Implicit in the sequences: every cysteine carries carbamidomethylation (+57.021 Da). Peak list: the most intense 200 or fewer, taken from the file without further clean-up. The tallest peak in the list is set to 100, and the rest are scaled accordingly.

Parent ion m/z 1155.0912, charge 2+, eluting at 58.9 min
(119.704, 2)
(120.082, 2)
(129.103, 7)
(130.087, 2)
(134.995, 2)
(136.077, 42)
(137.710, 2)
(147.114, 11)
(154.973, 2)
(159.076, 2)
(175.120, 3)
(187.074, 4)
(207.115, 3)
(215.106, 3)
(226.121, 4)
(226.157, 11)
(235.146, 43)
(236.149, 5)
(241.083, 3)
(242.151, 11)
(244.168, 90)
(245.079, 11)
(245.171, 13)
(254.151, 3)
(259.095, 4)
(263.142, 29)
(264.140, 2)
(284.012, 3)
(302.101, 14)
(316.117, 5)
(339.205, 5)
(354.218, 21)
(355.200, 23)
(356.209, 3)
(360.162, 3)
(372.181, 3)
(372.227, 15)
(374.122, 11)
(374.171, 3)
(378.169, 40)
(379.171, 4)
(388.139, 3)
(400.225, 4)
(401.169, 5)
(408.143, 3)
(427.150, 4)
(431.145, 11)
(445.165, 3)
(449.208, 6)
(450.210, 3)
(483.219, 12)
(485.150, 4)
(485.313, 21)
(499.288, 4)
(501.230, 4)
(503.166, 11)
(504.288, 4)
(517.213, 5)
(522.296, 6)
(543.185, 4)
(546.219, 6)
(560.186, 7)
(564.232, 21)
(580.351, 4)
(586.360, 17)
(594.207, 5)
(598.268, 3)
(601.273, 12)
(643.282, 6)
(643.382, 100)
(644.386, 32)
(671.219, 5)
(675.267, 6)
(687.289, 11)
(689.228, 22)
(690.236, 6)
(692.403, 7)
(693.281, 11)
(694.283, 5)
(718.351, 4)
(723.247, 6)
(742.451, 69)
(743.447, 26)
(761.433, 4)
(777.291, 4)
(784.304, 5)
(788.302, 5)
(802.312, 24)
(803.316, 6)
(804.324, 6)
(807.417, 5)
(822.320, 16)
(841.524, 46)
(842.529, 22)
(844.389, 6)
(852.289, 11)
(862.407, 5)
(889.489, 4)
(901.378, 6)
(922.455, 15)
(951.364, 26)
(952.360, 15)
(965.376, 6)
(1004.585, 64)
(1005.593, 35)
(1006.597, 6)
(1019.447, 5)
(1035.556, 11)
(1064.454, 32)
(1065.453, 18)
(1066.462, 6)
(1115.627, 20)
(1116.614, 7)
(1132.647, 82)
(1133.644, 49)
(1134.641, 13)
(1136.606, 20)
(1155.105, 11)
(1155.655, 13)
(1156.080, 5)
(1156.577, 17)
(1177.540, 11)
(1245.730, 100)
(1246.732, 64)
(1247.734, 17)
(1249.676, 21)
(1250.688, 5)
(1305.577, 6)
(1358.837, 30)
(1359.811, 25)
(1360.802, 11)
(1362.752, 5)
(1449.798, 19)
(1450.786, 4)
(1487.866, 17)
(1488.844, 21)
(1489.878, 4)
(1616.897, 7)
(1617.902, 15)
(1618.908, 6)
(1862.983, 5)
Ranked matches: {"YVDADEEEIIQYVVGTLQPK": "99%"}
PTMs: none | Calculated mass: 2308.1475 Da | Measured neutral mass: 2308.168 Da
Identified fragments: y6 643.38, y11 1245.73, y2 244.17, y10 1132.65, y7 742.45, y9 1004.59, y11 M+1 1246.73, y10 M+1 1133.64, y8 841.52, a2 235.15, imm Y 136.08, b3 378.17, y9 M+1 1005.59, b9 1064.45, y6 M+1 644.39, b2 263.14, b8 951.36, y3-NH3 355.20, y8 M+1 842.53, y3-H2O 354.22, y4 485.31, b5 564.23, y10-NH3 1115.63, b9 M+1 1065.45, y11 M+2 1247.73, y5 586.36, y13 1487.87, b7 822.32, y3 372.23, b8 M+1 952.36, int(DAD) 302.10, y10 M+2 1134.64, y2 M+1 245.17, y1 147.11, int(DEE) 374.12, b10 1177.54, int(DEEE) 503.17, int(DADE) 431.15, y2-H2O 226.16, b6 693.28, int(DE) 245.08, int(IQ) 242.15, y1-H2O 129.10, y14 1616.90, y9 M+2 1006.60, b9 M+2 1066.46, b4 449.21, b5-H2O 546.22, b6-H2O 675.27, a2 M+1 236.15, int(VDAD) 401.17, int(ADE) 316.12, int(LQP) 339.21, b6 M+1 694.28, int(EE) 259.10, int(QP) 226.12, int(IQYV) 504.29, int(DA) 187.07, b3 M+1 379.17, int(GTLQ) 400.23, b4 M+1 450.21, int(EEE) 388.14, int(EE-H2O) 241.08, b3-H2O 360.16, int(VD) 215.11, int(EEI) 372.18, y1-NH3 130.09, int(GT) 159.08

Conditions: Sample source (organism): Homo sapiens. Fragmentation used: HCD.